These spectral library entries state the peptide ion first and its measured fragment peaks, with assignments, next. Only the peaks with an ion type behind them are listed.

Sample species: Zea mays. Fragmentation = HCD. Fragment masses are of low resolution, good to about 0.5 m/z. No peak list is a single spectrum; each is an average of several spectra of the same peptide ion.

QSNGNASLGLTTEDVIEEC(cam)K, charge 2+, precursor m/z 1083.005
129.32	19	y1-H2O
307.22	39	y2
313.23	23	b3-NH3
370.27	19	b4-NH3
418.34	28	y3-H2O
436.27	25	y3
483.35	26	b5-H2O
484.26	40	b5-NH3
485.19	17	b5-NH3 isotope
554.34	25	b6-H2O
555.29	82	b6-NH3
556.21	29	b6-NH3 isotope
565.35	58	y4
566.33	25	y4 isotope
641.30	14	b7-H2O
642.32	15	b7-NH3
678.47	44	y5
679.45	21	y5 isotope
754.34	25	b8-H2O or y13(2+)
777.51	35	y6
778.56	19	y6 isotope
812.56	16	b9-NH3
892.58	24	y7
1021.59	24	y8
1074.02	23	precursor-H2O(2+)
1122.70	37	y9
1123.64	17	y9 isotope
1223.64	49	y10
1224.65	41	y10 isotope
1336.74	25	y11
1337.73	16	y11 isotope
1393.75	100	y12
1394.74	71	y12 isotope
1506.93	27	y13
1507.88	27	y13 isotope
1593.92	35	y14
1594.88	19	y14 isotope
1664.92	14	y15
Estimated confidence: 99%

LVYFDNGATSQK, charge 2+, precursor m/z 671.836
136.04	93	immonium Y
147.17	12	y1
185.18	100	a2
213.22	50	b2
258.20	8	y2-NH3
275.16	8	y2
362.22	19	y3
376.33	10	b3
446.32	5	y4-NH3
463.37	20	y4
534.35	11	y5
591.38	24	y6
592.28	5	y6 isotope
705.47	38	y7
706.45	7	y7 isotope
802.48	5	y8-H2O
803.48	9	y8-NH3
804.52	6	y8-NH3 isotope
820.49	68	y8
821.57	20	y8 isotope
949.55	6	y9-H2O
950.54	8	y9-NH3
967.55	60	y9
968.55	16	y9 isotope
1112.58	6	y10-H2O
1113.60	7	y10-NH3
1130.62	77	y10
1131.58	27	y10 isotope
Estimated confidence: 99%

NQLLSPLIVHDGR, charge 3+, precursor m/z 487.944
157.14	13	y1-H2O
175.18	8	y1
226.17	47	b2-NH3
242.99	79	y4(2+) or b2
348.84	14	y6(2+)
467.30	7	y4-NH3
484.32	75	y4
497.46	41	y9(2+)
566.39	5	y5-NH3
636.45	2	b6-NH3
696.46	100	y6
809.58	40	y7
993.62	34	y9
994.63	9	y9 isotope
1106.78	3	y10
Estimated confidence: 99%